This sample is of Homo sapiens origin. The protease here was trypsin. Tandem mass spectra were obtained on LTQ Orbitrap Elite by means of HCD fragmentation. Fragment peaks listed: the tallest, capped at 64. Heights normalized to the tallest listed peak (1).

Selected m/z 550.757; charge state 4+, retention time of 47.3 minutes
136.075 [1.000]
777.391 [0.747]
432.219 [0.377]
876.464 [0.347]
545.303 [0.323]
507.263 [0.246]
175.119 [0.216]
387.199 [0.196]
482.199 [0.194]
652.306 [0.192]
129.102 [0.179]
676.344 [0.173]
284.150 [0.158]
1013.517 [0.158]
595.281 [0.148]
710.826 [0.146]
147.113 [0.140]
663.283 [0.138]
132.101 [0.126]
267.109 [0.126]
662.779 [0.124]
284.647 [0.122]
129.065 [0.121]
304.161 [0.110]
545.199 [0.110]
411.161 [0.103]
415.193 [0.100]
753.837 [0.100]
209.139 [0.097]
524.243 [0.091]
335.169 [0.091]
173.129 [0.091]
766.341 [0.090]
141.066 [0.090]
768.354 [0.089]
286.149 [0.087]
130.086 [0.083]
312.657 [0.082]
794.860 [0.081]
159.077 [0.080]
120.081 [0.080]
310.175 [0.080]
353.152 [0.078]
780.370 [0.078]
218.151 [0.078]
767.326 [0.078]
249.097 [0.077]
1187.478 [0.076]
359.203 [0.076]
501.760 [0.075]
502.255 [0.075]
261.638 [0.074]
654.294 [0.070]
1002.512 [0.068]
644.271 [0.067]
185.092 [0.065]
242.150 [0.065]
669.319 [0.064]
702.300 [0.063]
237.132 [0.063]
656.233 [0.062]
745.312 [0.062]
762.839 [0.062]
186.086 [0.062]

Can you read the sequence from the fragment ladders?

The 4+ precursor ion, m/z 550.757, has neutral mass 2198.999 Da.

y series read C-terminus first; origin at water plus a proton (19.018):
y1 175.119: +156.101 = R
y2 304.161: +129.042 = E
y3 432.219: +128.058 = Q
y4 545.303: +113.084 = L/I
y5 676.344: +131.041 = M
y6 777.391: +101.047 = T
y7 876.464: +99.073 = V
y8 1013.517: +137.053 = H
How far from the last y ion to MH+? 1186.49 = residues not identified by this step

Starting from a proton (1.007), the b series reads from the N-terminus:
b ion 129.065: +128.058 = a gap, perhaps Q, or A + G
b ion 353.152: +224.087 = a gap, perhaps H + S
b ion 482.199: +129.047 = E
b ion 595.281: +113.082 = L/I
b ion 652.306: +57.025 = G
b ion 780.370: +128.064 = Q

The complement of y 1013.517 lies 407.13 from b 780.370: residues not identified by this step

The steps fix [128.058 Da][224.087 Da]ELGQ[407.13 Da]HVTMLQER, where a mass stands for residues that they leave open. Leu and Ile weigh the same, so both are written L.

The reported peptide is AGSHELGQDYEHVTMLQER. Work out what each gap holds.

128.058 = AG (calculated 128.059)
224.087 = SH (calculated 224.091)
407.13 = DYE (calculated 407.133)
Total: 2199.001 Da calculated, 2198.999 Da from the precursor.

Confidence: very strong
Marked peaks: 175.119 y1+, 304.161 y2+, 432.219 y3+, 545.303 y4+, 676.344 y5+, 777.391 y6+, 876.464 y7+, 1013.517 y8+, 507.263 y8++, 710.826 y11++, 129.065 b2+, 353.152 b4+, 482.199 b5+, 595.281 b6+, 652.306 b7+, 780.370 b8+, 662.779 b12++, 762.839 b14++, 286.149 y2-H2O+, 415.193 y3-NH3+, 766.341 y12-NH3++, 794.860 y13-NH3++, 753.837 b14-H2O++, 186.086 internal GQ, 209.139 internal HV-CO, 237.132 internal HV, 242.150 internal LQ, 249.097 internal HE-H2O, 267.109 internal HE, 411.161 internal GSHE, 545.199 internal DYEH, 136.075 Y immonium, 663.283 b12++ 13C